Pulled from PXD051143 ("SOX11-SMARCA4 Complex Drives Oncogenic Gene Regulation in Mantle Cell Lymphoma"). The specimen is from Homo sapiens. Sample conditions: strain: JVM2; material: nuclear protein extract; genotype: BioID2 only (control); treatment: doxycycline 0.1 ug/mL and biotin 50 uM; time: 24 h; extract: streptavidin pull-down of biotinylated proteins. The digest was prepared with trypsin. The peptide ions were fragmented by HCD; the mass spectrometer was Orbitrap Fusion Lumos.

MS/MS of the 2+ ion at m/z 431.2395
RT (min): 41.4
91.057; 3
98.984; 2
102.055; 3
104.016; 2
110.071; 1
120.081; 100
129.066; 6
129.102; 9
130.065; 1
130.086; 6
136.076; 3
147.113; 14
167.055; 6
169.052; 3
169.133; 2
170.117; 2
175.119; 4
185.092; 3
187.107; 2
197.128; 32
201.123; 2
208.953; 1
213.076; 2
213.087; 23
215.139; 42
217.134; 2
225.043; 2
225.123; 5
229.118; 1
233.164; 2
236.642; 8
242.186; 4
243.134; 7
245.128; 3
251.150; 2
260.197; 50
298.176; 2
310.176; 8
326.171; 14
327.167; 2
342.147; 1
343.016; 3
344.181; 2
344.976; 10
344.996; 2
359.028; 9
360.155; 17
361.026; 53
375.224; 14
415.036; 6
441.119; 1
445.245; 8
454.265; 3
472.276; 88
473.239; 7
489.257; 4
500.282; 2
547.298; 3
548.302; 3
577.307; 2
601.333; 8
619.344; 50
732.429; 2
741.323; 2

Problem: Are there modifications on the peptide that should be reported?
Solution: No reportable modification.

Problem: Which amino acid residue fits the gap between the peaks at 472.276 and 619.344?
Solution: The distance between the peaks is 147.068, which fits the residue mass of phenylalanine (F), 147.068.

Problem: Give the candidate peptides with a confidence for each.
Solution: EIFPDIK (very strong)

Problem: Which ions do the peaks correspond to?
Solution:
a1: 102.055
imm F: 120.081
y1-H2O: 129.102
y1-NH3: 130.086
y1: 147.113
int. PD-CO: 185.092
int. DI-CO: 201.123
int. PD: 213.087
a2: 215.139
int. FP-CO: 217.134
b2-H2O: 225.123
int. DI: 229.118
y4++: 236.642
y2-H2O: 242.186
b2: 243.134
int. FP: 245.128
y2: 260.197
y5++: 310.176
int. PDI: 326.171
int. FPD: 360.155
y3: 375.224
y4-H2O: 454.265
y4: 472.276
int. IFPD: 473.239
y5-H2O: 601.333
y5: 619.344
y6: 732.429

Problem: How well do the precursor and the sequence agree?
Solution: Error +0.1 ppm vs. calculated m/z 431.2395.

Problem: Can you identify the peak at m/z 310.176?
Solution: For m/z 310.176, the assignment is y5++: the last 5 residues (FPDIK), charge 2+.